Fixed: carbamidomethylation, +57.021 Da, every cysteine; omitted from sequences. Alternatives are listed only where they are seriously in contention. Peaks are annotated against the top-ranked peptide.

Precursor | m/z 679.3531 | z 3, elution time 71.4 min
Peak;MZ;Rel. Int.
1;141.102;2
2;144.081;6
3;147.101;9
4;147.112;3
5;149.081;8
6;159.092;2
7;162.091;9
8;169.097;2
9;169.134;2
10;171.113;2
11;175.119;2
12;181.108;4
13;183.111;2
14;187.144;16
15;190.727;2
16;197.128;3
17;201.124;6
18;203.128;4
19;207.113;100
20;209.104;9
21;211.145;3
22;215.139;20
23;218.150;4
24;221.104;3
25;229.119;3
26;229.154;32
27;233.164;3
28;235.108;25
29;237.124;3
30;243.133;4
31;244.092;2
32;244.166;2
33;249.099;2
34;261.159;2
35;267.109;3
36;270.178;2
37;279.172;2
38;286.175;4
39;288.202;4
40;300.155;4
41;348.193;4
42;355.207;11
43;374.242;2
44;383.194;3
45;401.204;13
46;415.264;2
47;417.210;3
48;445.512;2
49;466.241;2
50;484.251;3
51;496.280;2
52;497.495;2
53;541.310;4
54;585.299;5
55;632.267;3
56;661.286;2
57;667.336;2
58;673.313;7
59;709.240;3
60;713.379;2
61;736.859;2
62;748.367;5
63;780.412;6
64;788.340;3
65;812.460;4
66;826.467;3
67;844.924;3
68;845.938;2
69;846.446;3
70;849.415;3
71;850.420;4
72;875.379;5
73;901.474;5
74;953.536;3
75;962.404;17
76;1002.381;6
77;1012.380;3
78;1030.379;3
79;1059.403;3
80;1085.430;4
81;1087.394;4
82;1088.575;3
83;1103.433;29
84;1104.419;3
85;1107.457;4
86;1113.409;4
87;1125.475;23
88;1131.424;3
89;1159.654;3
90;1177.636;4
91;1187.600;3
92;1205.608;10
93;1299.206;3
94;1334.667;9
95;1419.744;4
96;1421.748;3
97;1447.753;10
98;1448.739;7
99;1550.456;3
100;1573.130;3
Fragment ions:
m/z 147.112: y1
m/z 201.124: y2-NH3
m/z 207.113: a2
m/z 218.150: y2
m/z 235.108: b2
m/z 300.155: internal-LEG
m/z 348.193: b3
m/z 355.207: y3
m/z 466.241: y4-H2O
m/z 484.251: y4
m/z 585.299: y5
m/z 748.367: y6
m/z 780.412: y14 2+
m/z 844.924: y15 2+
m/z 849.415: y7
m/z 901.474: y16 2+
m/z 1088.575: b10
Matches:
#1 SFLEGVIRDAVTYTEHAK: very high
Mods: none
Chemical formula: C91H142N24O29
Calculated monoisotopic mass: 2035.0375 Da
Backbone bonds with an ion: 11 of 17
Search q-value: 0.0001
Source protein: Histone H4 (MMYC01_209803, A0A175VRA2)
Location: 61-78
Stretches of unproven order: S1-F2, G5-A10

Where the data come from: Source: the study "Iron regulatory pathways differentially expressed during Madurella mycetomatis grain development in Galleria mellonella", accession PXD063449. Sample source (organism): Madurella mycetomatis. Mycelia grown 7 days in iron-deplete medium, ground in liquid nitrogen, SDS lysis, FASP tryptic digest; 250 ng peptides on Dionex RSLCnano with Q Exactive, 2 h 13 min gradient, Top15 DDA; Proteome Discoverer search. Conditions of this sample: strain: MM55; material: mycelia; treatment: iron limitation; time: 7 days; medium: iron-deplete yeast nitrogen base with glucose and glutamine, pH 6.5; extract: SDS lysate, FASP tryptic digest. Proteins were subjected to digestion with trypsin. The fragmentation method was HCD, and the measurements were made on Q Exactive.